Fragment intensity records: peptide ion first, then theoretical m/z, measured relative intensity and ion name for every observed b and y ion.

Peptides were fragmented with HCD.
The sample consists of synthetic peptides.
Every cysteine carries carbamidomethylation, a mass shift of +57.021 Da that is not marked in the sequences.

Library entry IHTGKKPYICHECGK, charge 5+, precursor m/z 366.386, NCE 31
147.113 / 32 y1
204.134 / 58 y2
251.150 / 70 b2
269.161 / 11 b5²⁺
315.637 / 35 y5²⁺
333.208 / 3 b6²⁺
352.198 / 7 b3
364.165 / 90 y3
388.504 / 72 y9³⁺
395.652 / 78 y6²⁺
409.219 / 2 b4
445.905 / 5 b11³⁺
452.194 / 41 y7²⁺
463.266 / 8 b8²⁺
473.901 / 3 y11³⁺
488.919 / 5 b12³⁺
492.908 / 10 y12³⁺
493.208 / 76 y4
526.590 / 17 y13³⁺
533.726 / 55 y8²⁺
537.314 / 2 b5
582.252 / 100 y9²⁺
630.266 / 61 y5
646.300 / 11 y10²⁺
665.409 / 2 b6
668.353 / 5 b11²⁺
790.297 / 69 y6
903.381 / 37 y7
1066.444 / 19 y8
1163.497 / 6 y9

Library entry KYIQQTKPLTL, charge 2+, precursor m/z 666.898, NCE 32
132.102 / 9 y1
233.150 / 65 y2
292.166 / 44 b2
346.234 / 5 y3
381.711 / 2 b6²⁺
405.250 / 53 b3
443.286 / 100 y4
464.777 / 2 y8²⁺
494.285 / 19 b8²⁺
521.319 / 4 y9²⁺
533.308 / 21 b4
550.827 / 32 b9²⁺
571.381 / 32 y5
601.351 / 28 b10²⁺
661.367 / 25 b5
672.429 / 32 y6
762.414 / 47 b6
800.488 / 30 y7
890.509 / 96 b7
928.546 / 40 y8
987.562 / 4 b8
1041.630 / 60 y9
1100.646 / 25 b9
1201.694 / 2 b10
1204.694 / 37 y10

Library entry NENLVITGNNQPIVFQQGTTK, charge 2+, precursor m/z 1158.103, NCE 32
147.113 / 3 y1
244.093 / 77 b2
248.160 / 6 y2
349.208 / 5 y3
358.136 / 82 b3
406.230 / 23 y4
471.220 / 100 b4
534.288 / 23 y5
570.288 / 43 b5
662.347 / 26 y6
683.372 / 11 b6
766.397 / 1 y14²⁺
784.420 / 4 b7
809.415 / 72 y7
841.441 / 2 b8
873.463 / 1 y16²⁺
908.484 / 39 y8
955.484 / 4 b9
1021.568 / 3 y9
1069.527 / 3 b10
1118.620 / 79 y10
1197.586 / 3 b11
1246.679 / 7 y11
1360.722 / 8 y12
1407.723 / 1 b13
1474.765 / 6 y13
1531.786 / 20 y14
1632.834 / 28 y15
1745.918 / 17 y16
1844.986 / 5 y17

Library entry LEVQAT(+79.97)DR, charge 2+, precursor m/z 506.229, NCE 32
175.119 / 15 y1
243.134 / 100 b2
290.146 / 15 y2
335.631 / 5 y5²⁺
342.202 / 8 b3
385.166 / 9 y6²⁺
470.261 / 1 b4
471.160 / 3 y3
542.197 / 13 y4
670.256 / 5 y5
769.324 / 47 y6
898.367 / 8 y7

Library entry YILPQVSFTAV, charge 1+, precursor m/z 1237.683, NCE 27
277.155 / 6 b2
390.239 / 7 b3
615.350 / 9 b5
714.419 / 31 b6
801.451 / 10 b7
848.451 / 100 y8
948.519 / 14 b8
961.535 / 22 y9
1049.567 / 11 b9
1120.604 / 7 b10

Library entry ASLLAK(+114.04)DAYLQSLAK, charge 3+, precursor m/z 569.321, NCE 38
147.113 / 36 y1
159.076 / 33 b2
218.150 / 56 y2
272.160 / 27 b3
331.234 / 24 y3
385.245 / 11 b4
407.227 / 2 b7²⁺
411.740 / 2 y7²⁺
418.266 / 76 y4
456.282 / 3 b5
524.277 / 4 b9²⁺
546.325 / 69 y5
625.841 / 17 y10²⁺
659.409 / 98 y6
661.359 / 14 y11²⁺
698.420 / 3 b6
717.901 / 6 y12²⁺
813.446 / 3 b7
822.472 / 57 y7
884.484 / 2 b8
893.509 / 46 y8
1008.536 / 100 y9
1047.547 / 3 b9
1250.674 / 11 y10
1321.711 / 9 y11

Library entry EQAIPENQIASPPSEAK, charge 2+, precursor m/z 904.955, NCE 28
147.113 / 1 y1
218.150 / 2 y2
258.108 / 12 b2
329.146 / 67 b3
442.230 / 20 b4
531.277 / 3 y5
628.330 / 45 y6
684.344 / 43 y13²⁺
715.362 / 14 y7
740.886 / 5 y14²⁺
786.399 / 15 y8
899.483 / 7 y9
910.427 / 2 b8
1023.511 / 1 b9
1027.542 / 3 y10
1094.548 / 1 b10
1141.585 / 4 y11
1181.580 / 3 b11
1270.627 / 2 y12
1367.680 / 100 y13
1480.764 / 2 y14
1551.801 / 2 y15